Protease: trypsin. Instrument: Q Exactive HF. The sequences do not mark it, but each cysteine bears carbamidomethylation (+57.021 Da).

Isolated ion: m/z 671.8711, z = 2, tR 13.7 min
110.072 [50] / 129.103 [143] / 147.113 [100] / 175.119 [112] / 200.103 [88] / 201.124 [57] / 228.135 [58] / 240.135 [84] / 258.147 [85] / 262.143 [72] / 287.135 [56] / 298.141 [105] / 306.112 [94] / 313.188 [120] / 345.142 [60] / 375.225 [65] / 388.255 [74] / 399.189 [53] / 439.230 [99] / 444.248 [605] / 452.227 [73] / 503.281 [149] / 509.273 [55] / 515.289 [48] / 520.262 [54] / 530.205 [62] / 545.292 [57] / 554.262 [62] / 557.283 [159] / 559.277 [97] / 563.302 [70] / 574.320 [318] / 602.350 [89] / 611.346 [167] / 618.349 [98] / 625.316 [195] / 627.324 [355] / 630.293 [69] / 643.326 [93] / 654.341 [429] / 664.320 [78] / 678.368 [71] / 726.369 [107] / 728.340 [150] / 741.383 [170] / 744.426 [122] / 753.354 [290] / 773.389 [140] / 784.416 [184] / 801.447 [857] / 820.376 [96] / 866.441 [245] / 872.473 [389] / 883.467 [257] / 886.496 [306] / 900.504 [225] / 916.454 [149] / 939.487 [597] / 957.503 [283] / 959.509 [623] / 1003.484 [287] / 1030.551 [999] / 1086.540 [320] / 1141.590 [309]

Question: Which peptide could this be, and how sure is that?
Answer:
- IAQASAQVADLQK (prob. 99%)

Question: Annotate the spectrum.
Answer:
m/z 129.103: y1-H2O
m/z 147.113: y1
m/z 258.147: y2-NH3
m/z 287.135: int QAS
m/z 313.188: b3
m/z 388.255: y3
m/z 503.281: y4
m/z 574.320: y5
m/z 784.416: y7-NH3
m/z 801.447: y7
m/z 959.509: y9
m/z 1030.551: y10
m/z 1141.590: y11-NH3

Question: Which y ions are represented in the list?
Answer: y1, y3, y4, y5, y7, y9 and y10.

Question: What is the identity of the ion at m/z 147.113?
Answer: m/z 147.113 is due to y1, that is, the last residue (K), charge 1+.